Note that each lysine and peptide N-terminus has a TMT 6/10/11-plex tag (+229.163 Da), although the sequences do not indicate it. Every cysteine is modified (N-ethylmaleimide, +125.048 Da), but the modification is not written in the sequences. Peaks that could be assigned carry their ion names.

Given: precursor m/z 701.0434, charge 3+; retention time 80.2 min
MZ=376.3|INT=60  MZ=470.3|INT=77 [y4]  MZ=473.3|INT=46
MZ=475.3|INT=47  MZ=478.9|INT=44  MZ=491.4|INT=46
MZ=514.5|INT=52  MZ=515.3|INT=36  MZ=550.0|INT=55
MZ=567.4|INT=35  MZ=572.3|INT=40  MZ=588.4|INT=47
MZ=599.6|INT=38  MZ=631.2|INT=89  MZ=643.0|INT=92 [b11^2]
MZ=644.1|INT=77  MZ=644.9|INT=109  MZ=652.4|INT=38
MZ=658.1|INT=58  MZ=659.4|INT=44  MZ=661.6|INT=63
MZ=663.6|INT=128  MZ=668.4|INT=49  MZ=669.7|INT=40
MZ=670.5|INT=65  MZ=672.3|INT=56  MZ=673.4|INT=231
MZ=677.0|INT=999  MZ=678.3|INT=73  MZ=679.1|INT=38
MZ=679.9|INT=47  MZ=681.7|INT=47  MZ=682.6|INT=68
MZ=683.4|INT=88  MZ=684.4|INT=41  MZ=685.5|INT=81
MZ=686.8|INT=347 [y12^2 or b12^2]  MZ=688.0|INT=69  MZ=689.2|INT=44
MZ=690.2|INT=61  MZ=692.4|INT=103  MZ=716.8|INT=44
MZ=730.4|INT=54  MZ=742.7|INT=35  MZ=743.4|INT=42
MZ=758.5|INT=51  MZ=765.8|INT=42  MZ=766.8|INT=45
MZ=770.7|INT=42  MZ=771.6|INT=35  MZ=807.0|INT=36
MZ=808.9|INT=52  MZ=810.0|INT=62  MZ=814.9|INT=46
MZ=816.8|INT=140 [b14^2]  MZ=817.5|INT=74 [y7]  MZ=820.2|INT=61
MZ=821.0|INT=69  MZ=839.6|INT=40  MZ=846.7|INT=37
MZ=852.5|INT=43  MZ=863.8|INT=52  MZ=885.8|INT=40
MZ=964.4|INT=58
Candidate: GVQGASNLAAWSMEPVVR
Est. probability: 90%
PTMs: only the fixed ones
Theoretical neutral mass: 2100.0989 Da
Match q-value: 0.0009
Source protein: Perilipin-1 (Plin1, Q8CGN5)
Position in protein: 61-78
Species: Mus musculus
Residues the ladder does not order: G1-W11, S12-E14, P15-R18

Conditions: Species: Mus musculus. The study developed a mass spectrometric method to detect selenium incorporated into proteins in place of sulfur, focusing on thermogenic adipose tissue in mice. It examined facultative selenocysteine incorporation at cysteine sites such as UCP1 C253 and the effect of dietary selenium supplementation. The digesting enzyme was trypsin. Fragmentation by CID; spectra measured on LTQ Orbitrap Velos. Fragments were measured at unit resolution, so match them within 0.5 m/z.